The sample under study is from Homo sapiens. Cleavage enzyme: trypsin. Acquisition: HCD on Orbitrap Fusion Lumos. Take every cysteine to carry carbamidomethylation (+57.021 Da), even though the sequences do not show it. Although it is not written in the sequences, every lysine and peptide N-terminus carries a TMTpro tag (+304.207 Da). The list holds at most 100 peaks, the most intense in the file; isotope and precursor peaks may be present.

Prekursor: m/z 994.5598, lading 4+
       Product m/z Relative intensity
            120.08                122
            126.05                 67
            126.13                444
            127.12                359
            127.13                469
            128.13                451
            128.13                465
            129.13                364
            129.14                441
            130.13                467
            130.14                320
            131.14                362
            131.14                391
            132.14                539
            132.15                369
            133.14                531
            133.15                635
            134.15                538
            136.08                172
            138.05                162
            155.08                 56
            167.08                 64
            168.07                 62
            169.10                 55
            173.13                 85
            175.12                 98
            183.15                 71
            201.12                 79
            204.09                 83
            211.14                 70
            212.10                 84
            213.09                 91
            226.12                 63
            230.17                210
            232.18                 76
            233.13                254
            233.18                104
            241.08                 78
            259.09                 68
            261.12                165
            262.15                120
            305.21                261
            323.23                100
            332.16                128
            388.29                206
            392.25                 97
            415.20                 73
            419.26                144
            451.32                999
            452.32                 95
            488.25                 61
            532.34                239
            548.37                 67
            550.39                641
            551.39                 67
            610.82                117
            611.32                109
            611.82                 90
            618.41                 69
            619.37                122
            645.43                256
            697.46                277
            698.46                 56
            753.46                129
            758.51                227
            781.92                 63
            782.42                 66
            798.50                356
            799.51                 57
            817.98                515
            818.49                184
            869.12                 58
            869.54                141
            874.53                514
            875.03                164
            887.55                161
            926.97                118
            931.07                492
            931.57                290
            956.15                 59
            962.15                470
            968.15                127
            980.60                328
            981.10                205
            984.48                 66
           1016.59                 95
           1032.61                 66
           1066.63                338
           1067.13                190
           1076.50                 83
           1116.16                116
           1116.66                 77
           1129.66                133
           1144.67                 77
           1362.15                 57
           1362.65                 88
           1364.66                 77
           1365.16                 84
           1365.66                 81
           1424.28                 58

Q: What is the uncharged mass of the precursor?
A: 3974.210 Da, from (m/z − 1.00728) × 4.

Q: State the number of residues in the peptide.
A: Peptide length = 28 residues.

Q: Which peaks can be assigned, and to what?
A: 120.08 (Imm-F), 126.13 (tag reporter), 127.12 (tag reporter), 127.13 (tag reporter), 128.13 (tag reporter), 128.13 (tag reporter), 129.13 (tag reporter), 129.14 (tag reporter), 130.13 (tag reporter), 130.14 (tag reporter), 131.14 (tag reporter), 131.14 (tag reporter), 132.14 (tag reporter), 132.15 (tag reporter), 133.14 (tag reporter), 133.15 (tag reporter), 134.15 (tag reporter), 136.08 (Imm-Y), 173.13 (int. TV-CO), 201.12 (int. TV), 213.09 (int. DP), 233.13 (int. PY-CO), 241.08 (int. EE-H2O), 259.09 (int. EE), 261.12 (int. PY), 305.21 (cleaved tag), 332.16 (int. PYA), 419.26 (b1), 451.32 (y1), 452.32 (y1 iso1), 532.34 (b2), 550.39 (y2), 551.39 (y2 iso1), 619.37 (int. EGK), 645.43 (b3), 697.46 (y3), 698.46 (y3 iso1), 753.46 (b8^2), 758.51 (b4), 798.50 (y4), 799.51 (y4 iso1), 817.98 (b9^2), 818.49 (b9^2 iso1), 869.54 (y5), 874.53 (b10^2), 875.03 (b10^2 iso1), 887.55 (b5), 931.07 (b11^2), 931.57 (b11^2 iso1), 980.60 (b12^2), 981.10 (b12^2 iso1), 1016.59 (b6), 1032.61 (y6), 1066.63 (b14^2), 1067.13 (b14^2 iso1), 1116.16 (b15^2), 1116.66 (b15^2 iso1), 1129.66 (y7), 1144.67 (b16^2)

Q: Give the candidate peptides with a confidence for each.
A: NIILEEGKEILVGDVGQTVDDPYATFVK
Reliability: secure, 99%
Also possible: none found

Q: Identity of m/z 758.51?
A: The annotation at m/z 758.51 is b4, which stands for the first 4 residues (NIIL), charge 1+.

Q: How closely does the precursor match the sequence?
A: The computed m/z is 994.5591; the error is therefore +0.7 ppm.